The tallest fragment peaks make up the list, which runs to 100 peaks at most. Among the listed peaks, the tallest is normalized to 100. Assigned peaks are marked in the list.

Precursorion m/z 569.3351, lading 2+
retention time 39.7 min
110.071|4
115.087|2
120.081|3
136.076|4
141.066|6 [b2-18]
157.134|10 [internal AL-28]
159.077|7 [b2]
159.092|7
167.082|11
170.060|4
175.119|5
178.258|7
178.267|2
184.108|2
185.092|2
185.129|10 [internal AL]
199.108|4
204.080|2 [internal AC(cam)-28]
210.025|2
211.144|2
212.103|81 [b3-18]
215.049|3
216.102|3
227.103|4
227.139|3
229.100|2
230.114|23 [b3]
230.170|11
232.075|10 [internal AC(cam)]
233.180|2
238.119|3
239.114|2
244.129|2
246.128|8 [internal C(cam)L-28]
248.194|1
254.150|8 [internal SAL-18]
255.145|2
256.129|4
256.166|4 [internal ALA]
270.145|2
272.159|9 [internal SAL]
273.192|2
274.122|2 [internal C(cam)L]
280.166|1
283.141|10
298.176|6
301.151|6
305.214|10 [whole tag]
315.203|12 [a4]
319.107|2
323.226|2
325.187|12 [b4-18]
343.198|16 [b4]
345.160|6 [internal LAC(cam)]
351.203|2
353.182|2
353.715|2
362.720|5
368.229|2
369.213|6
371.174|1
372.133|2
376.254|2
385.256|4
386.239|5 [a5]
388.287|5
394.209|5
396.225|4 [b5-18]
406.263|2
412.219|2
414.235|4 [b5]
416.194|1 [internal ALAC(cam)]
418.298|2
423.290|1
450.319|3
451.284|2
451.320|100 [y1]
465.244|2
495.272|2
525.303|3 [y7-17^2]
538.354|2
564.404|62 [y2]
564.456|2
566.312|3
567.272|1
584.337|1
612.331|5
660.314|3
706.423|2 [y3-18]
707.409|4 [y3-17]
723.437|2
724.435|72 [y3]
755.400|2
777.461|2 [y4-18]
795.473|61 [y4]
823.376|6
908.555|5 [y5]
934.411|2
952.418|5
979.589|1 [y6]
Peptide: ASALAC(cam)LK(tmtpro)
ID confidence: high
Modifications: carbamidomethylation on C6 and a TMTpro tag on K8; Chemical formula: C43[13C]7H89N11[15N]2O14S; Calculated monoisotopic mass: 1136.6548 Da; Precursor mass error: +0.7 ppm; Matched intensity: 72%; Bond coverage: 6 of 7; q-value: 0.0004; Protein match: Dihydrolipoyllysine-residue acetyltransferase component of pyruvate dehydrogenase complex, mitochondrial (Dlat, Q8BMF4)

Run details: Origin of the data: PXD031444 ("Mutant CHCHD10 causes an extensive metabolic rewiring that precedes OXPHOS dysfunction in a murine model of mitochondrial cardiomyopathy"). Source organism: Mus musculus. The sample: material: heart. The sample was digested using trypsin. Instrument and fragmentation method: Orbitrap Fusion Lumos, HCD.